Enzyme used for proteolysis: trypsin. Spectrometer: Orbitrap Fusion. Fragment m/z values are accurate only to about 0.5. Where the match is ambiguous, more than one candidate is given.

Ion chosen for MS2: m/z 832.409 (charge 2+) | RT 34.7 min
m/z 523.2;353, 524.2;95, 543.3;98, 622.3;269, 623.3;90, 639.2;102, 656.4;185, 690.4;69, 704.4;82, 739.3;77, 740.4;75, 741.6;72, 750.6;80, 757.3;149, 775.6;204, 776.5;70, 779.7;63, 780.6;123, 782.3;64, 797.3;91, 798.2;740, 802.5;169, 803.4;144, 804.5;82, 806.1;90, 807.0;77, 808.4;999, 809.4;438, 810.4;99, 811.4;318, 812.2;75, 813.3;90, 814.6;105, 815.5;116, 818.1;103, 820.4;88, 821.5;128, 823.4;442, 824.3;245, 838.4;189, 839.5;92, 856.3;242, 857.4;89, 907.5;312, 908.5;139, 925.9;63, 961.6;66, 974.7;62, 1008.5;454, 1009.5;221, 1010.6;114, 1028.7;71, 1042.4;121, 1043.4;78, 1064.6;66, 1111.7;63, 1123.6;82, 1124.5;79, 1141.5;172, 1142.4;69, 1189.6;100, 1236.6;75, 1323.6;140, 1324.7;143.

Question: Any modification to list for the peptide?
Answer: No, none.

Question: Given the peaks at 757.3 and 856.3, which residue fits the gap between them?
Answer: The gap is 99.0, which matches valine (V), residue mass 99.1.

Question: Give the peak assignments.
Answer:
- 808.4: y(6)
- 1008.5: y(8)
- 823.4: parent-H2O(2+)
- 809.4: y(6) iso1
- 523.2: y(4)
- 907.5: y(7)
- 622.3: y(5)
- 856.3: b(8)
- 1009.5: y(8) iso1
- 775.6: y(13)(2+)
- 838.4: b(8)-H2O
- 656.4: b(6)
- 1141.5: b(10)
- 757.3: b(7)
- 1324.7: y(11) iso1
- 1323.6: y(11)
- 908.5: y(7) iso1
- 1042.4: b(9)
- 639.2: b(6)-NH3
- 543.3: b(5)
- 524.2: y(4) iso1
- 839.5: b(8)-H2O iso1
- 623.3: y(5) iso1
- 857.4: b(8) iso1
- 1123.6: b(10)-H2O
- 1043.4: b(9) iso1
- 739.3: b(7)-H2O
- 1236.6: y(10)
- 1142.4: b(10) iso1

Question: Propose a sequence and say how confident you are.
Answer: NPESDLTVWVNYAR [confident, 99%]